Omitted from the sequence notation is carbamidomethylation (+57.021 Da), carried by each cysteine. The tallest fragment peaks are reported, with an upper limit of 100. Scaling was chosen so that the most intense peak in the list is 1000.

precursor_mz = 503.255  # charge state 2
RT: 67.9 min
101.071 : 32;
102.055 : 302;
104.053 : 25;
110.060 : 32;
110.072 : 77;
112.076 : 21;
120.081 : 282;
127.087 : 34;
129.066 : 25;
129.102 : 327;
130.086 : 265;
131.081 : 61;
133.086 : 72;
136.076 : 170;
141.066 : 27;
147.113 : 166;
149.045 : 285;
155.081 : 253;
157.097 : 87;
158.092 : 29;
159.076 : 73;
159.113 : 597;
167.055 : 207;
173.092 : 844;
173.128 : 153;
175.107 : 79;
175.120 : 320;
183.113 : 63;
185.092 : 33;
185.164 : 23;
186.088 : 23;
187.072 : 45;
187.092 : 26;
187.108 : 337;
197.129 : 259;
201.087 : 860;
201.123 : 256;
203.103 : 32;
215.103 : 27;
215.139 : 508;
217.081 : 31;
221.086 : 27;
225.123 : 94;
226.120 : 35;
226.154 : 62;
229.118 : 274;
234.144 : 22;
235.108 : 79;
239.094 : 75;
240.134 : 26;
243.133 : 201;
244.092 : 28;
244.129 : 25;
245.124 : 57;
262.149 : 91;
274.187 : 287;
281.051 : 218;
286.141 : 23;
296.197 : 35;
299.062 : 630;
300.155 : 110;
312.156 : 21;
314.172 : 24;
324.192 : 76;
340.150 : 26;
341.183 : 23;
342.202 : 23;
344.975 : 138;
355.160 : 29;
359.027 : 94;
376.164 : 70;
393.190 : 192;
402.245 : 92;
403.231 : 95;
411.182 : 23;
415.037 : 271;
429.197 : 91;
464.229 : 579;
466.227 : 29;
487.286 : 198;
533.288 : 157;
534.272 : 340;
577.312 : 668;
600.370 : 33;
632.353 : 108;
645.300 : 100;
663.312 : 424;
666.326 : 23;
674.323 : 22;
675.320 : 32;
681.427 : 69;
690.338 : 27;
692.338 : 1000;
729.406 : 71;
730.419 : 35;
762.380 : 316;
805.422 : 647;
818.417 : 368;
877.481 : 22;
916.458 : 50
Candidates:
* AEIDLAMSR (confidence 0.99)
Elemental formula: C41H72N12O15S | Monoisotopic mass: 1004.4961 Da | Matched intensity: 37% | Cleavages seen: 7 of 8 | Neutral mass: 1004.495 Da | Stretches of unproven order: A1-E2
Peaks accounted for: y1 (175.12); y2 (262.15); y3 (393.19); y4 (464.23); y5 (577.31); y6 (692.34); y7 (805.42); b2 (201.09); b3 (314.17); b4 (429.20); y1-NH3 (158.09); y2-NH3 (245.12); y3-NH3 (376.16); y6-H2O (674.32); y8-H2O (916.46); a2 (173.09); internal DLA (300.16); internal IDL (342.20); immonium E (102.06); immonium M (104.05)

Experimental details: Digest: trypsin. Setup: Q Exactive HF, HCD.